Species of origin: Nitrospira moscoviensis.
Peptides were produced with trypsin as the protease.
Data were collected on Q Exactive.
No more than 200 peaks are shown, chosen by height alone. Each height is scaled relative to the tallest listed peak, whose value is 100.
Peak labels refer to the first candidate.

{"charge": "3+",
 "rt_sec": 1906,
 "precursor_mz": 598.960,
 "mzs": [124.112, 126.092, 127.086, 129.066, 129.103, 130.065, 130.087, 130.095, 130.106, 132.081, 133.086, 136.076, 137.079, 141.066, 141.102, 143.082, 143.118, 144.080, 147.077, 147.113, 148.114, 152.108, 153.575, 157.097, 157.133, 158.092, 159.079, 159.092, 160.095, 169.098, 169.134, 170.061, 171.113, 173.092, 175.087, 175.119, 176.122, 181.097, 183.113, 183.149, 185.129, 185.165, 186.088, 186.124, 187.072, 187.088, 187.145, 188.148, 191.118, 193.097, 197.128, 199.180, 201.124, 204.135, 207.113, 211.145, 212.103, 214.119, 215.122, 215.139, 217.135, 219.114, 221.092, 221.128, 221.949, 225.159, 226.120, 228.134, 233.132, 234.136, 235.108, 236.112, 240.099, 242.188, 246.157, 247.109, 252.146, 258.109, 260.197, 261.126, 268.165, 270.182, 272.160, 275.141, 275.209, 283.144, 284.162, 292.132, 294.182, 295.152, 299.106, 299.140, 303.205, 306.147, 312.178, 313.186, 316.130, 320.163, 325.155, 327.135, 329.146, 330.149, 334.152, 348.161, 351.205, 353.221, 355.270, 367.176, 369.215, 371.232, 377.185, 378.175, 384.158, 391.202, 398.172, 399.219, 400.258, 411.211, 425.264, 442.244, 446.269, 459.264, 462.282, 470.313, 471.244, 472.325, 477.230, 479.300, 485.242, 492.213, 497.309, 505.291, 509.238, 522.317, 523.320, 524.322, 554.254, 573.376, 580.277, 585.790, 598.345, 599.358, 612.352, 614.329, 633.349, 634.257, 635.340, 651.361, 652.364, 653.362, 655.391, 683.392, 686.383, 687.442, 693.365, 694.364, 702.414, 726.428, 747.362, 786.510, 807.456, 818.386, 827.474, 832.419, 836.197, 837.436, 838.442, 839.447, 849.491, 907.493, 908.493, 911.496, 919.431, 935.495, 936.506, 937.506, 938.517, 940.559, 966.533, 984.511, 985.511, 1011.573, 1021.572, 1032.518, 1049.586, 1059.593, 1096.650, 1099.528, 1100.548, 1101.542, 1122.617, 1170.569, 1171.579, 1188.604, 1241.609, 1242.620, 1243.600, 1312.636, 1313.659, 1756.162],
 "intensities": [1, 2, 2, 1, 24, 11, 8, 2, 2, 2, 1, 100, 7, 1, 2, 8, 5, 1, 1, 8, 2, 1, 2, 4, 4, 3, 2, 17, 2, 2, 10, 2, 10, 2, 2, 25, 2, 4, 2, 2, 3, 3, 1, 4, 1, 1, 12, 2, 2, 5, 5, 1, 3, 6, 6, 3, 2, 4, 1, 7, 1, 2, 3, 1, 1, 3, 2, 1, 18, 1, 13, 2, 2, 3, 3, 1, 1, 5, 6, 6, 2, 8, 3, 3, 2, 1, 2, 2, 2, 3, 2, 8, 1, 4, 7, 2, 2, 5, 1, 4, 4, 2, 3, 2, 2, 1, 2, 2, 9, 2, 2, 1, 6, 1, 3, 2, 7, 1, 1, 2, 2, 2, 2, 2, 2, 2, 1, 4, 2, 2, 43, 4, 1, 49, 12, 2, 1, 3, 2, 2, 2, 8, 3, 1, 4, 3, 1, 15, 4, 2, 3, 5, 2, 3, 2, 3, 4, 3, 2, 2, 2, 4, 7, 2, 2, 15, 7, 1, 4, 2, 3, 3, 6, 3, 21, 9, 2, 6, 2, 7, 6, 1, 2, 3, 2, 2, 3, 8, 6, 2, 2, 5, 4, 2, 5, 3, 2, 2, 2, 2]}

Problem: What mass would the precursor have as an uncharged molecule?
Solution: 1793.858 Da, from (m/z − 1.00728) × 3.

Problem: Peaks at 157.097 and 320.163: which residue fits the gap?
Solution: That is a gap of 163.066, so it matches tyrosine (Y) (residue mass 163.063).

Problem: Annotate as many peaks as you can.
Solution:
y1 +R	175.119
y2 +H	312.178
y3 +L	425.264
y4 +P	522.317
y5 +E	651.361
y6 +W	837.436
y7 +F	984.511
y8 +D	1099.528
y9 +A	1170.569
y9²⁺	585.790
y10 +A	1241.609
y11 +A	1312.636
b2 +VG	157.097
b3 +Y	320.163
b5 +YA	554.254
y1-NH3	158.092
y2-NH3	295.152
y4-NH3	505.291
y5-H2O	633.349
a2	129.103
int AA	143.082
int PL-CO	183.149
int AD	187.072
int GY-CO	193.097
int YA-CO	207.113
int PL	211.145
int AAA	214.119
int GY	221.092
int YA	235.108
int AAD	258.109
int YY-CO	299.140
int YAA	306.147
int WE	316.130
int YY	327.135
int AAAD	329.146
int YAAA	377.185
int GYY	384.158
int YYA	398.172
immonium Y	136.076
immonium W	159.092
immonium Y+i	137.079
immonium W+i	160.095
y1+i	176.122
int YA+i	236.112
int AAAD+i	330.149
y4+i	523.320
y4+2i	524.322
y5+i	652.364
y5+2i	653.362
y6+i	838.442
y6+2i	839.447
y7+i	985.511
y9+i	1171.579
y10+i	1242.620

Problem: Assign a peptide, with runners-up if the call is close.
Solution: VGYYAAADFWEPLHR
Probability: 0.99

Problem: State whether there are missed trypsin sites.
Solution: None.